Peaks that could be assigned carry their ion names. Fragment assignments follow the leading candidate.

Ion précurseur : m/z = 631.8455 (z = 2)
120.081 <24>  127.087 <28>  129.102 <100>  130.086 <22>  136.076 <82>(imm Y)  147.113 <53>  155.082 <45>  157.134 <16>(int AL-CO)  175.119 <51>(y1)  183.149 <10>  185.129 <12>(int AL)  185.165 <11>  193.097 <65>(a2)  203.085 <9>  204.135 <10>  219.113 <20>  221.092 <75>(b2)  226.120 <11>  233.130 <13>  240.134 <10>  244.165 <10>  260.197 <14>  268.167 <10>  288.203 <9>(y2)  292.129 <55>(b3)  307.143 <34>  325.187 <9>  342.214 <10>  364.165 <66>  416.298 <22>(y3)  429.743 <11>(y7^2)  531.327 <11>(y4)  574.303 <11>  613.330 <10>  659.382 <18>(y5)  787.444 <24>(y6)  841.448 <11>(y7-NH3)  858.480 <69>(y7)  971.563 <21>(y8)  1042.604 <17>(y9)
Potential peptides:
  GYALAQQDKLR - confident
Formula: C55H91N17O17 | Theoretical neutral mass: 1261.6779 Da | Cleavages seen: 9 of 10 | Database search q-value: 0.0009 | Neutral mass: 1261.676 Da | Cleavage: one end was not made by the enzyme | Residues whose order the peaks leave open: G1-Y2

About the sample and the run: Peptides were generated by digestion with trypsin. Data acquired on Q Exactive.